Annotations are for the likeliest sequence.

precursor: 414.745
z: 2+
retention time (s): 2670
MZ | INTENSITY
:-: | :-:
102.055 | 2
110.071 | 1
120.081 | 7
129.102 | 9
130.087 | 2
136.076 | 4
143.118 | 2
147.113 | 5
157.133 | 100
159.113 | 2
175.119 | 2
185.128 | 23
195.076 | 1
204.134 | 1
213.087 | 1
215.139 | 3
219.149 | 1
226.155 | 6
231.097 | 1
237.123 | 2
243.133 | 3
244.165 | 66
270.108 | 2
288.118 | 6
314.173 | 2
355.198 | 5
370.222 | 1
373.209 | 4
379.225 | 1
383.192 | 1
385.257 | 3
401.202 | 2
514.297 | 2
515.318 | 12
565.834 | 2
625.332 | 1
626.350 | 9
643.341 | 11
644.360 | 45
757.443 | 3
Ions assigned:
157.133,a2
244.165,y2
644.360,y6
185.128,b2
515.318,y5
626.350,y6-H2O
129.102,y1-H2O
226.155,y2-H2O
288.118,internal ETG
147.113,y1
215.139,internal IE-CO
757.443,y7
243.133,internal IE
401.202,internal IETG
130.087,y1-NH3
102.055,immonium E
270.108,internal ETG-H2O
314.173,b3
379.225,y7++
370.222,y7-H2O++
213.087,internal ET-H2O
231.097,internal ET
First choice: AIETGIPK 75% / AIETGLPK 25%

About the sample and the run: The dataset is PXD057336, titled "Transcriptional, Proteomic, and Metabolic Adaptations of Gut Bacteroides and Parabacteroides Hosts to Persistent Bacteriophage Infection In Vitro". Proteins were proteolysed with trypsin. Recorded with HCD fragmentation (instrument: Orbitrap Exploris 480).